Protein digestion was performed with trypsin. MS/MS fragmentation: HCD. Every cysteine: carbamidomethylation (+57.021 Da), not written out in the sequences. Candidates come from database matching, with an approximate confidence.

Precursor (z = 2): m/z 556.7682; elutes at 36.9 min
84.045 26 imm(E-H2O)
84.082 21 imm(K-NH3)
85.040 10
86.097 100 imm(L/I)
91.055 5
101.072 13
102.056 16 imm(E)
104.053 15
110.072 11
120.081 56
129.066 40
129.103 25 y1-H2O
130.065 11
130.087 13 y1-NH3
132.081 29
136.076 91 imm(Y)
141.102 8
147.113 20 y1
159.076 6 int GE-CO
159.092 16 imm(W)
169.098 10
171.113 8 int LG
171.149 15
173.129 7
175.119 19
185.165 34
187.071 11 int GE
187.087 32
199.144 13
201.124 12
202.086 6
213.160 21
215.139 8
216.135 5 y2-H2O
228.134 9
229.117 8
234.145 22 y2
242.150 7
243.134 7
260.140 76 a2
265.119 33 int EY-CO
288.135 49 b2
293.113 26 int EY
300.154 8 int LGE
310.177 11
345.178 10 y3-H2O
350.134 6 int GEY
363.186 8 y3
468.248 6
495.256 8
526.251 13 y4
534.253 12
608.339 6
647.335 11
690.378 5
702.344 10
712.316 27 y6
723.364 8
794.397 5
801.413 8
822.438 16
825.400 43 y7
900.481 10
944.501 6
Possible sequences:
#1 TWLGEYESK: 0.99
Modifications: none; Chemical formula: C51H73N11O17; Monoisotopic mass: 1111.5186 Da; Precursor mass error: +2.9 ppm; Explained intensity: 56%; Bonds covered: 6 of 8; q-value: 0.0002; Measured neutral mass: 1111.522 Da